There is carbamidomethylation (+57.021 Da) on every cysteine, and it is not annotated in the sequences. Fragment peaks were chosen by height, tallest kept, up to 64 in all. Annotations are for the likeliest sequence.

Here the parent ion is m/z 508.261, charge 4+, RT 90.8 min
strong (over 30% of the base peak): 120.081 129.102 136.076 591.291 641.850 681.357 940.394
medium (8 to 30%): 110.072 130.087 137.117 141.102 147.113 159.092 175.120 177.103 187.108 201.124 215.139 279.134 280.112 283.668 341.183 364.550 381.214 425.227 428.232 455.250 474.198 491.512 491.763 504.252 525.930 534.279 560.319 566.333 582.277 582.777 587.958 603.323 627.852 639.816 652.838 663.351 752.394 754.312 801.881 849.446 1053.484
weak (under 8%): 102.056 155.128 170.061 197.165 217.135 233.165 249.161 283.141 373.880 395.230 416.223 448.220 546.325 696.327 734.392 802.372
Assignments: imm. F (120.081), y1-H2O (129.102), y1-NH3 (130.087), imm. Y (136.076), y1 (147.113), imm. W (159.092), y5(2+) (283.668), y6(2+) (341.183), y3 (381.214), y8-H2O(2+) (416.223), y8(2+) (425.227), internal N(deam)GKF (448.220), y5 (566.333), b9-NH3(2+) (582.777), b9(2+) (591.291), b10(2+) (639.816), y6-H2O (663.351), y6 (681.357), y7 (752.394), y14(2+) (801.881), y8 (849.446)
Matches:
1. KLWGDRYFDPAN(deam)GKFSK [0.90]
Formula: C95H136N24O26; Theoretical neutral mass: 2029.0058 Da; Matched intensity: 51%; Protein: Elongation factor 2 (EEF2, P13639); Protein's organism: Homo sapiens; Order not shown by the fragments: K1-W3, G4-D9, G13-K14, F15-S16

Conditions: Origin (species): Homo sapiens. The sample: material: prostate tissue, FFPE radical prostatectomy; extract: whole cell protein extract, FASP digest; method: super-SILAC spike-in, SAX fractionation, Q Exactive. Digestion of the proteins employed trypsin. Method used for fragmentation: HCD.